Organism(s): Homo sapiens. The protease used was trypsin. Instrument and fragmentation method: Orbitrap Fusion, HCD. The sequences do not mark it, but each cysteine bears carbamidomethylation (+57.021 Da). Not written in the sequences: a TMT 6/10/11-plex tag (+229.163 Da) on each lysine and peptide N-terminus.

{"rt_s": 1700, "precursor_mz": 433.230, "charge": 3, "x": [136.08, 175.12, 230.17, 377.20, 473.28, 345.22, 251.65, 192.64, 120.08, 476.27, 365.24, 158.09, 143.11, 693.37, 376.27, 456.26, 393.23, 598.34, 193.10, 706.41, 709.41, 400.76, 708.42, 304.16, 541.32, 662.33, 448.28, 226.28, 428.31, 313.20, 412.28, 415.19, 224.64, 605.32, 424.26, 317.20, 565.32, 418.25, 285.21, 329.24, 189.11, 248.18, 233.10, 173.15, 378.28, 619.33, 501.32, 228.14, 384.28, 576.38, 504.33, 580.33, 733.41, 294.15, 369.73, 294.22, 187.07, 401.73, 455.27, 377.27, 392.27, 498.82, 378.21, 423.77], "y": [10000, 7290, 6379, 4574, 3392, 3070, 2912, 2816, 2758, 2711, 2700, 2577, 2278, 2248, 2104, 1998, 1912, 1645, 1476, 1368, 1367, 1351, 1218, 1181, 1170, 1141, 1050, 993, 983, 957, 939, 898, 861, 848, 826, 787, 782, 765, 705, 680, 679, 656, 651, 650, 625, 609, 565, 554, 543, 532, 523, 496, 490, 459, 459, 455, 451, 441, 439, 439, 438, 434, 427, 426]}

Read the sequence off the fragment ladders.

The precursor has m/z 433.230 and charge 3+, which gives a neutral mass of 1296.668 Da.

For the y series, read from the C-terminus and start from water plus a proton (19.018):
y1 175.12: +156.10 = R
y3 345.22: +170.10 = perhaps A + V, or G + L/I (order unknown)
y4 473.28: +128.06 = Q
y6 693.37: +220.09 = perhaps G + Y (order unknown)
MH+ - last y ion: 604.31 = a gap (residues unknown)

b series, N-terminal end first, starting from the mass of a proton (1.007):
b1 377.20: +376.19 = M(+15.99) with the terminal +229.16
b2 476.27: +99.07 = V
b3 605.32: +129.05 = E
b4 662.33: +57.01 = G

From b 662.33, y 473.28 and the neutral mass: 163.07 = Y

So far the sequence reads M[+15.9949]VEGYQ[170.10 Da]R, with masses in place of the unread parts.

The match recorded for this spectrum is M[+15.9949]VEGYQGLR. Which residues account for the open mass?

170.10 = GL (calculated 170.106)
Whole peptide: calculated 1296.670 Da, measured 1296.668.

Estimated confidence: very high, 99%
Labelled peaks: {"immonium Y": 136.08, "y1": 175.12, "whole tag": 230.17, "b1": 377.20, "y4": 473.28, "y3": 345.22, "b2": 476.27, "y1-NH3": 158.09, "y6": 693.37, "y4-NH3": 456.26, "b4-CH4SO": 598.34, "b3-CH4SO": 541.32, "b4": 662.33, "a2": 448.28, "b2-CH4SO": 412.28, "b3": 605.32, "internal EG": 187.07, "y4-H2O": 455.27}